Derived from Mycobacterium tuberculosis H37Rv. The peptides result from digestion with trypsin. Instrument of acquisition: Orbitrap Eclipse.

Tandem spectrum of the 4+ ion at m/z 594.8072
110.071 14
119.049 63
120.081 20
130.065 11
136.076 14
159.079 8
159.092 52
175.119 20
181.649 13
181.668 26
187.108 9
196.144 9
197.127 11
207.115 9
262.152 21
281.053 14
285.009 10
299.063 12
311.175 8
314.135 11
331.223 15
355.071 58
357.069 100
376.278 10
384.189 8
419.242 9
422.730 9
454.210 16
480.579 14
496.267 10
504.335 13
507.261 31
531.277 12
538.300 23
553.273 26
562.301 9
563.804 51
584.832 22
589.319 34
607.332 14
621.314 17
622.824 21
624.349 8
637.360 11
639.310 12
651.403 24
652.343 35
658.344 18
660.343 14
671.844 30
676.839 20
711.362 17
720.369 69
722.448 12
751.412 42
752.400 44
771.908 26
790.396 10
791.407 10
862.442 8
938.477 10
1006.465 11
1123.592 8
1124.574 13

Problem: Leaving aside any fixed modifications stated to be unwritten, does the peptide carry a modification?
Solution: The answer is no.

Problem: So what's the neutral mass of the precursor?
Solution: Subtract 1.00728 from the m/z and multiply the result by 4: 2375.200 Da.

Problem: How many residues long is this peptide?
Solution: A total of 22 residues.

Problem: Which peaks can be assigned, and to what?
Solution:
ion	m/z
imm. H	110.071
imm. W	159.092
y1	175.119
internal PTD	314.135
y2	331.223
b5	454.210
y13^3	480.579
y9^2	507.261
b6	553.273
y10^2	563.804
y11^2	621.314
a7	624.349
b7	652.343
y5	660.343
y12^2	671.844
y13-18^2	711.362
y13^2	720.369
b8	751.412

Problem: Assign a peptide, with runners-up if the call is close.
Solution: SGTAHVVVWPTDLPQAGVDDRR (0.99)

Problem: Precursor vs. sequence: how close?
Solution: That is an error of +0.6 ppm, since the calculated m/z is 594.8068.